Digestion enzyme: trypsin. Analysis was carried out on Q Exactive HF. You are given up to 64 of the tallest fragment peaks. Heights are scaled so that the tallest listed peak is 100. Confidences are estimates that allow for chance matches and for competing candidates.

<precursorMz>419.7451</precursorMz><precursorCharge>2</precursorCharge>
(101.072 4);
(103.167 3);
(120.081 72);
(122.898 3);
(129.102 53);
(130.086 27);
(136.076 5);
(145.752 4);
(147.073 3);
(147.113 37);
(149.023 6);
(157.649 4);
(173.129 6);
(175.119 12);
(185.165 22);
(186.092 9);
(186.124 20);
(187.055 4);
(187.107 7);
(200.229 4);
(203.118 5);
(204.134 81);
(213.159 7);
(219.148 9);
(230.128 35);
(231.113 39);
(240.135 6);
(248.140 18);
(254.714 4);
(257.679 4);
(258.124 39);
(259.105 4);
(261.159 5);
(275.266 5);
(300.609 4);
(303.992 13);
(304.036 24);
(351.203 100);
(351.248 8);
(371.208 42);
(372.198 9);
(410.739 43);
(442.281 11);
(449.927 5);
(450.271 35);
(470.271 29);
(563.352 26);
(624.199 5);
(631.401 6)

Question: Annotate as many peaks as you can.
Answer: 147.113: y1 +K, 204.134: y2 +G, 351.203: y3 +F, 450.271: y4 +V, 563.352: y5 +L, 129.102: y1-H2O, 130.086: y1-NH3, 186.124: y2-H2O, 187.107: y2-NH3, 258.124: b2-H2O, 259.105: b2-NH3, 371.208: b3-H2O, 470.271: b4-H2O, 101.072: a1, 248.140: a2, 410.739: prec-H2O++, 185.165: int. LV-CO, 213.159: int. LV, 261.159: int. FL, 120.081: F immonium

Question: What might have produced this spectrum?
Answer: QFLVFGK (secure, 99%)

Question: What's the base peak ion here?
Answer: m/z 351.203 = y3; the last 3 residues (FGK), charge 1+.